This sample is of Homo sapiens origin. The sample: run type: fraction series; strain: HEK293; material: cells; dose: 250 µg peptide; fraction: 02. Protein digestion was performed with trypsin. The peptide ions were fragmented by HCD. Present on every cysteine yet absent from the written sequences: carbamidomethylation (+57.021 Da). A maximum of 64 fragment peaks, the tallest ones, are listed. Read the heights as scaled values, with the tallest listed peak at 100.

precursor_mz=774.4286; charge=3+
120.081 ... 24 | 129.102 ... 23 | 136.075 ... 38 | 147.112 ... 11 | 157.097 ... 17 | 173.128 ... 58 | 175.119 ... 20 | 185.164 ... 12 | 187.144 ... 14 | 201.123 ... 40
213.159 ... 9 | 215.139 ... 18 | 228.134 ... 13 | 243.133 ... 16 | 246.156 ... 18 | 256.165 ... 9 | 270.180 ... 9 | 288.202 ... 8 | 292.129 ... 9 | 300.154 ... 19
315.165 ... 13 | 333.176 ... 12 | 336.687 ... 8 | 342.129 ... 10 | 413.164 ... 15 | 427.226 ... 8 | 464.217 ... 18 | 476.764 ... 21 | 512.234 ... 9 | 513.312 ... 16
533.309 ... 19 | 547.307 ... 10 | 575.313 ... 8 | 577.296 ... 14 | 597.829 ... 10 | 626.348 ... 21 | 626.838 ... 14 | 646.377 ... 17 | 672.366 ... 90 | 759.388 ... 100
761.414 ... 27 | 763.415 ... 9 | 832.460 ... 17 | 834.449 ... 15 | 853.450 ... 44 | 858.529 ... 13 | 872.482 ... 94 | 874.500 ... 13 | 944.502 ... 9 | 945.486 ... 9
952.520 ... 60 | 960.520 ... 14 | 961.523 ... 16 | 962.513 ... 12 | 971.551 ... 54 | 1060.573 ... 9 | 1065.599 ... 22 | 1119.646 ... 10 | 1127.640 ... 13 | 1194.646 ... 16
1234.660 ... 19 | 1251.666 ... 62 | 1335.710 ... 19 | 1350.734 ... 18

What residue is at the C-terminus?
Arginine, i.e. R.

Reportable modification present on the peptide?
Yes; carbamylation on the N-terminus.

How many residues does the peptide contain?
Number of residues: 21.

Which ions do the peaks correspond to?
175.119 is y1, 246.156 is y2, 575.313 is y5, 672.366 is y6, 336.687 is y6 2+, 872.482 is y8, 971.551 is y9, 1127.640 is y11, 157.097 is b1, 270.180 is b2, 513.312 is b4, 853.450 is b7, 427.226 is b7 2+, 952.520 is b8, 476.764 is b8 2+, 1065.599 is b9, 533.309 is b9 2+, 1194.646 is b10, 597.829 is b10 2+, 1251.666 is b11, 1350.734 is b12, 129.102 is a1, 173.128 is int LS-CO, 185.164 is int VL-CO, 201.123 is int LS, 213.159 is int VL, 215.139 is int LE-CO, 243.133 is int LE, 256.165 is int GVV, 300.154 is int LEG

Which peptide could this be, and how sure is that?
1. (+43.01)-LLSRPQDVLEGVVLSPSLEAR, probability 99%

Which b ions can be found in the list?
b1, b2, b4, b7, b8, b9, b10, b11 and b12.